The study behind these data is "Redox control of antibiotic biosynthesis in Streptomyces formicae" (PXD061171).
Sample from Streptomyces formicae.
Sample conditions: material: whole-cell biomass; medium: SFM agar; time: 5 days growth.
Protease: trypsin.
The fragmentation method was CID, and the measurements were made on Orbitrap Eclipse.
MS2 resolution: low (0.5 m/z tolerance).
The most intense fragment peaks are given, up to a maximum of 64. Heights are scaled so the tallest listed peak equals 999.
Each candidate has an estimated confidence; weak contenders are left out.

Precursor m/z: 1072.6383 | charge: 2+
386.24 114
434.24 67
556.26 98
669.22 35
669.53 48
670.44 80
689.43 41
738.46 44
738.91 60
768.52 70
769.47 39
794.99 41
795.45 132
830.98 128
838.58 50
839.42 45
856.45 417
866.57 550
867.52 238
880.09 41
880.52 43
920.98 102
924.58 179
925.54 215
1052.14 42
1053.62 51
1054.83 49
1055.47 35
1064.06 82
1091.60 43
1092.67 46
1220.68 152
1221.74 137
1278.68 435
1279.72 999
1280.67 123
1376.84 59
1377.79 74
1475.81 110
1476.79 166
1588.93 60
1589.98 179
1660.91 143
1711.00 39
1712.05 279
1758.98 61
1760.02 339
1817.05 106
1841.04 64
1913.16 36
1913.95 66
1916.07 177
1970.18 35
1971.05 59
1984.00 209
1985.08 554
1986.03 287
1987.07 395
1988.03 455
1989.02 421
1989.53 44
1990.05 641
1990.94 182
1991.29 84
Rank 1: (tmtpro)-EK(tmtpro)PQEGVVLAVGPGR (firm)
Theoretical neutral mass: 2143.2610 Da; Precursor error: +0.5 ppm; Protein match: Co-chaperonin GroES (groES, A0A291QE72); Location: 40-54; Precursor neutral mass: 2143.262 Da; Order not shown by the fragments: P3-Q4, G12-P13
Identified fragments: 866.57 b2; 1278.68 y13; 856.45 y14^2; 867.52 y9; 924.58 y10; 1220.68 b5; 1221.74 b5 iso1; 795.45 b9^2; 830.98 b10^2; 386.24 y4; 1475.81 b8; 556.26 y6; 768.52 y8; 434.24 b1; 1758.98 b11; 1588.93 b9; 1376.84 b7; 1053.62 y11; 838.58 a2; 669.53 y7; 738.46 b8^2; 1091.60 b4; 880.09 b11^2; 1711.00 y14; 769.47 y8 iso1; 1913.16 b13; 1970.18 b14